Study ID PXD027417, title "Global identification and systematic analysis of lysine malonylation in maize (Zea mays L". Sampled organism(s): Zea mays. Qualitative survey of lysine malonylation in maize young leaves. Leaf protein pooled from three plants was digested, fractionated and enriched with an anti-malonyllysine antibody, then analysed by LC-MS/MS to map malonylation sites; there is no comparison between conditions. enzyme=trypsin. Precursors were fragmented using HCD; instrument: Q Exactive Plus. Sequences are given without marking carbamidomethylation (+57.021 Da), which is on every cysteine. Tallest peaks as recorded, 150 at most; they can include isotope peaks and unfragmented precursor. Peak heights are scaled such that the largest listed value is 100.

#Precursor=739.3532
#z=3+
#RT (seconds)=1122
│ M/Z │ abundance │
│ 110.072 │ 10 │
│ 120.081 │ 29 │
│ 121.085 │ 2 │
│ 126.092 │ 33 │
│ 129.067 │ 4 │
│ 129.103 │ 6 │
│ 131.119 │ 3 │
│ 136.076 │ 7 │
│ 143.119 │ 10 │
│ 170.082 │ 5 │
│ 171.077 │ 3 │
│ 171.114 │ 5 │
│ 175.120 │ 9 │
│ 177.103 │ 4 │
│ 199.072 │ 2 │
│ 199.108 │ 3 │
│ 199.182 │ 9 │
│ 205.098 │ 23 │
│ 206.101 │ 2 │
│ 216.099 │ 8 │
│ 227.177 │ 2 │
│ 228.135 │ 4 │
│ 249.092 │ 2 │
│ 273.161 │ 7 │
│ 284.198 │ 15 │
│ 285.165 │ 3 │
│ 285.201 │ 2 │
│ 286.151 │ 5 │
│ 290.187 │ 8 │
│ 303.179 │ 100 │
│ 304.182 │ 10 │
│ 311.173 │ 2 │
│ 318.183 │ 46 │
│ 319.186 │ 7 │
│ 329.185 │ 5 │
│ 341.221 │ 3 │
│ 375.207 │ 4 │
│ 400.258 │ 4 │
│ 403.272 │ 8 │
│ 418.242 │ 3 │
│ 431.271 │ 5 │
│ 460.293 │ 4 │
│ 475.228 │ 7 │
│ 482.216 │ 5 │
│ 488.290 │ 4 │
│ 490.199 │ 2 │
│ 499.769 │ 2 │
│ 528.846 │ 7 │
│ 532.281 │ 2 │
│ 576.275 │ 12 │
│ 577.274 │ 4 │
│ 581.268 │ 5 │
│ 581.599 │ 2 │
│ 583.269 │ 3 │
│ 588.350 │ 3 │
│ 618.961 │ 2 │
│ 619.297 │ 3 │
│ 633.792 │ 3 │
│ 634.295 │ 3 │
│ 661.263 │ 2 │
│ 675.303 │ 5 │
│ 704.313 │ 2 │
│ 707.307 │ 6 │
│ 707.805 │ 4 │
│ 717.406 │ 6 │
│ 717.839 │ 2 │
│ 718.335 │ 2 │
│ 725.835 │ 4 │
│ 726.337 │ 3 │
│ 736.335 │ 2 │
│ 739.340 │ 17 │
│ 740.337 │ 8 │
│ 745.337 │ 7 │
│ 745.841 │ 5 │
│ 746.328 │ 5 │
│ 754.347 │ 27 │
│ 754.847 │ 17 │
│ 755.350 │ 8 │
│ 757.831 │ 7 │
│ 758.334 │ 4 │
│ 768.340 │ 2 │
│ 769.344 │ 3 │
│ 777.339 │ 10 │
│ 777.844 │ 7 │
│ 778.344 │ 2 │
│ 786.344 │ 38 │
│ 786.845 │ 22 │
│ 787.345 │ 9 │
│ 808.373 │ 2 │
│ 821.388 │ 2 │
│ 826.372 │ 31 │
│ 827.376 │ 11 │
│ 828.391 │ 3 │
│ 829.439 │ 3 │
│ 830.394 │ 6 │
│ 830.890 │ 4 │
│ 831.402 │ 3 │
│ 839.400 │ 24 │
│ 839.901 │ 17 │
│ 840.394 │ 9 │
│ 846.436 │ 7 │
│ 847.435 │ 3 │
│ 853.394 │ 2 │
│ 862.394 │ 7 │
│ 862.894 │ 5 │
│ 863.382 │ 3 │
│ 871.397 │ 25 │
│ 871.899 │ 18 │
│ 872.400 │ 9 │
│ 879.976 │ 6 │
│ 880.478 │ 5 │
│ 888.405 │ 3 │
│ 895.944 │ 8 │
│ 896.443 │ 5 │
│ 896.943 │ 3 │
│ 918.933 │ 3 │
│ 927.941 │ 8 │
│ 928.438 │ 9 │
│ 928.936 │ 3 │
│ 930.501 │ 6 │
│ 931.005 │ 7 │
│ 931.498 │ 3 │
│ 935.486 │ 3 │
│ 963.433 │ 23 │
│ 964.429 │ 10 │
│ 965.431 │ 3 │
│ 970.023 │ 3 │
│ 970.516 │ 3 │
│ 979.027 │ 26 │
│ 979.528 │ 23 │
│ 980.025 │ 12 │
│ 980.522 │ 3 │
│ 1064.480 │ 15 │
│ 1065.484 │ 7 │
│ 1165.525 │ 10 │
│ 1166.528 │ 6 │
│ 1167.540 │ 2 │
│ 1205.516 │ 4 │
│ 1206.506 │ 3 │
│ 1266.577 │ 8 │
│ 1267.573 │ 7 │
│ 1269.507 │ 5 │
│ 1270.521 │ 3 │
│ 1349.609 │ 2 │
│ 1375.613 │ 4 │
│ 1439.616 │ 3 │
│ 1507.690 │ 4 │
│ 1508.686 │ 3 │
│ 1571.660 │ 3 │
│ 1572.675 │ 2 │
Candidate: FGIIK[+86.0004]GTM[+15.9949]TTTHSYTGDQR [99%]
Elemental formula: C94H146N26O34S | Mass error: +7.3 ppm | Bond coverage: 15 of 18 | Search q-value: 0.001
Identified fragments: H immonium (110.072), F immonium (120.081), F immonium M+1 (121.085), Y immonium (136.076), int. GI-CO (143.119), int. GI (171.114), y1 (175.120), a2 (177.103), int. II-CO (199.182), b2 (205.098), b2 M+1 (206.101), int. II (227.177), int. TM[+15.9949] (249.092), int. GII (284.198), y2-H2O (285.165), int. GII M+1 (285.201), y2-NH3 (286.151), a3 (290.187), y2 (303.179), y2 M+1 (304.182), b3 (318.183), b3 M+1 (319.186), a4 (403.272), b4 (431.271), y4 (475.228), y8++ (482.216), y5 (576.275), y5 M+1 (577.274), y10++ (583.269), y11++ (633.792), y11++ M+1 (634.295), y12-CH4SO++ (675.303), y12++ (707.307), y12++ M+1 (707.805), y13-CH4SO++ (725.835), y13-CH4SO++ M+1 (726.337), parent+++ (739.340), y14-CH4SO++ (754.347), y14-CH4SO++ M+1 (754.847), y14-CH4SO++ M+2 (755.350), y13++ (757.831), y13++ M+1 (758.334), y14-H2O++ (777.339), y14-H2O++ M+1 (777.844), y14-H2O++ M+2 (778.344), y14++ (786.344), y14++ M+1 (786.845), y14++ M+2 (787.345), y7 (826.372), y7 M+1 (827.376), y7 M+2 (828.391), y8 (963.433), y8 M+1 (964.429), y8 M+2 (965.431), y9 (1064.480), y9 M+1 (1065.484), y10 (1165.525), y10 M+1 (1166.528), y10 M+2 (1167.540), y11 (1266.577), y11 M+1 (1267.573), y12-CH4SO (1349.609), y14-CH4SO (1507.690), y14-CH4SO M+1 (1508.686)